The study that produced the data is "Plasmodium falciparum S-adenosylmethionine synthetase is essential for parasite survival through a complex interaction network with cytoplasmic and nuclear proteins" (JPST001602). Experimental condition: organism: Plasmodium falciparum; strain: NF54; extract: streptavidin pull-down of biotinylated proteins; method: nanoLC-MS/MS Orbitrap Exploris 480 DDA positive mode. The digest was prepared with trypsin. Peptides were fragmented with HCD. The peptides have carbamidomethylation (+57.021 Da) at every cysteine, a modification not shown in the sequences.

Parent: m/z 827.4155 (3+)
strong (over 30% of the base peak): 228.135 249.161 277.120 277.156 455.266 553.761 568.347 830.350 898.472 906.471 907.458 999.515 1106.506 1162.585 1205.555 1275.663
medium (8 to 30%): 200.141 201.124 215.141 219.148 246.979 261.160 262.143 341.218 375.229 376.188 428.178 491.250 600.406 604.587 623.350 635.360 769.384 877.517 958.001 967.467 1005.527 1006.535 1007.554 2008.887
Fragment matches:
- a2, 249.161
- int. FL, 261.160
- y2, 262.143
- b2, 277.156
- y3, 375.229
- int. FLD, 376.188
- int. PTND, 428.178
- y8-H2O++, 491.250
- b9++, 553.761
- y5, 623.350
- y7, 898.472
- y8, 999.515
- b9, 1106.506
- y9, 1162.585
- b10, 1205.555
- y10, 1275.663
Possible peptides:
1. IYCNKPTNDVIYTFQTFLDK: highly likely
Modifications: only the fixed ones
Mass error: +6.2 ppm
Share of listed intensity explained: 51%
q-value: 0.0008